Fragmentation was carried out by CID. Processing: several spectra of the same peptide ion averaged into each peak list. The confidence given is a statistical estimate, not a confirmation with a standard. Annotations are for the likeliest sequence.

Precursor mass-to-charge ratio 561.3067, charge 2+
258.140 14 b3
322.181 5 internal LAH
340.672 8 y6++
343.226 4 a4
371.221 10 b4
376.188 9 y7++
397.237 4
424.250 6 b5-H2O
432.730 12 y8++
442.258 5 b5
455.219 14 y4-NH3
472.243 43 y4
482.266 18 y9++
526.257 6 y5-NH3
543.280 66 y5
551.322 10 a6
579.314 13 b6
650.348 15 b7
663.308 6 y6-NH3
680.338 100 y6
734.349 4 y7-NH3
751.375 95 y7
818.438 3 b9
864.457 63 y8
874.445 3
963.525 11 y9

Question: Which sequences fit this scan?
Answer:
#1 SAVLAHAPAER	99%

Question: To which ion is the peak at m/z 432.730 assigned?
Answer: For m/z 432.730, the assignment is y8++: the last 8 residues (LAHAPAER), charge 2+.

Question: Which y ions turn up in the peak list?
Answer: y4, y5, y6, y7, y8 and y9.

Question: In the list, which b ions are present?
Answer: b3, b4, b5, b6, b7 and b9.